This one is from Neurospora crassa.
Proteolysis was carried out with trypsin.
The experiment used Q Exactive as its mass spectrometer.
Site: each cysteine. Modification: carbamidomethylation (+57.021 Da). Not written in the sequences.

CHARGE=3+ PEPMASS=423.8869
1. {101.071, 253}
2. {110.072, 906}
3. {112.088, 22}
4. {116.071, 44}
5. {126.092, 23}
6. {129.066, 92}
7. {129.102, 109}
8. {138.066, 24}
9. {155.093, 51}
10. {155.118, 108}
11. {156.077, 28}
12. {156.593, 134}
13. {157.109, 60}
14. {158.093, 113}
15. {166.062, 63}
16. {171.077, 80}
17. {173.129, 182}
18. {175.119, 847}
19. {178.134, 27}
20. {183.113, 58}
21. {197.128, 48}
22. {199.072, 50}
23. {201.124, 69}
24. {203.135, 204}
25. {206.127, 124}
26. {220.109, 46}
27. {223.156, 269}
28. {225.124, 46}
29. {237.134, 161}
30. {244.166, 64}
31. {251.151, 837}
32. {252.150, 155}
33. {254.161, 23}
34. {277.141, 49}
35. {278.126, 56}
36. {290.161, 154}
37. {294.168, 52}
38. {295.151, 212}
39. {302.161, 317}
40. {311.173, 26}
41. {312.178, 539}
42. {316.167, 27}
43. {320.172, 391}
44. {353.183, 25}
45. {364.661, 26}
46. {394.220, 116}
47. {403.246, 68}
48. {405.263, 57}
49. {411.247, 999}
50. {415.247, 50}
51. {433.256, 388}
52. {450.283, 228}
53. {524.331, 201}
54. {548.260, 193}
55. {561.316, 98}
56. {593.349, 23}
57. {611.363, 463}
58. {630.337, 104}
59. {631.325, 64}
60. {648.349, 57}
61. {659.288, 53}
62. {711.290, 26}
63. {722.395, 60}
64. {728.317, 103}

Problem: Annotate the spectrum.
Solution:
Imm-Q: 101.07
Imm-H: 110.07
Imm-R-NH3: 112.09
y2²⁺: 156.59
y1-H2O: 157.11
y1-NH3: 158.09
int. SI-CO: 173.13
y1: 175.12
int. SI-H2O: 183.11
int. SI: 201.12
y3²⁺: 206.13
a2: 223.16
int. VH: 237.13
b2: 251.15
y2-H2O: 294.17
y2-NH3: 295.15
y2: 312.18
b3-H3PO4: 320.17
b6-H2O²⁺: 364.66
y3-NH3: 394.22
y3: 411.25
b4-H3PO4: 433.26
y4: 524.33
b5-H3PO4: 561.32
y5-H2O: 593.35
y5: 611.36
b6-H3PO4: 648.35
b5: 659.29
y6-NH3: 722.40
b6-H2O: 728.32

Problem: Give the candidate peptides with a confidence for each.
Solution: HLS[+79.9663]LQSIVHR
Match probability: 99%
Runners-up: none close

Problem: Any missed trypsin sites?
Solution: There are none.

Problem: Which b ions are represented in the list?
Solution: b2 and b5.